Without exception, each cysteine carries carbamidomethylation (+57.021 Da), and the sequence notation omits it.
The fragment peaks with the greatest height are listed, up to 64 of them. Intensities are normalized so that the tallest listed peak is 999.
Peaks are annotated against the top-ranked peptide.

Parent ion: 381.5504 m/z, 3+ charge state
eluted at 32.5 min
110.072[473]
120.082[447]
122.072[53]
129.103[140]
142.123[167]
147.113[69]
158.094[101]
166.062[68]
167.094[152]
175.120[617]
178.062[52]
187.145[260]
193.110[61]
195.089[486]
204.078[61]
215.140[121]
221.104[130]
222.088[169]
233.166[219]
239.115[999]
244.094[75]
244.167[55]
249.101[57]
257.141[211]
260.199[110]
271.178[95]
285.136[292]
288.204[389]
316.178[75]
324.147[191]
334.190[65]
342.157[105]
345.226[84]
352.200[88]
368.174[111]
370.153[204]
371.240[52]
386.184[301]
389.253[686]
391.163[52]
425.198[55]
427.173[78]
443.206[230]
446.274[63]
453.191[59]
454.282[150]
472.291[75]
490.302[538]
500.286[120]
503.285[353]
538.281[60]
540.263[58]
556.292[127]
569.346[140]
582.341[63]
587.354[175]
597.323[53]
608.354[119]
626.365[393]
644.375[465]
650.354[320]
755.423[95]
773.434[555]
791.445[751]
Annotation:
175.120  y1
288.204  y2
389.253  y3
490.302  y4
587.354  y5
644.375  y6
791.445  y7
215.140  b2
352.200  b3
556.292  b5
158.094  y1-NH3
271.178  y2-NH3
371.240  y3-H2O
472.291  y4-H2O
569.346  y5-H2O
626.365  y6-H2O
773.434  y7-H2O
334.190  b3-H2O
538.281  b5-H2O
187.145  a2
221.104  internal-TH-H2O
239.115  internal-TH
257.141  internal-HF-CO
285.136  internal-HF
342.157  internal-HFG
368.174  internal-THF-H2O
386.184  internal-THF
443.206  internal-THFG
110.072  imm. H
120.082  imm. F
Match: ITHFGPTTLR
Confidence: 0.99
Modified residues: none; Chemical formula: C52H83N15O14; Matched intensity: 68%; Backbone bonds with an ion: 8 of 9; Source protein: tRNA (guanine(6)-N(2))-methyltransferase THUMP3 (THUMPD3, Q9BV44); Neutral mass: 1141.629 Da; Order taken from the database: I1-T2

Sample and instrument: Sample organism: Homo sapiens. The technique used to fragment the peptides was HCD.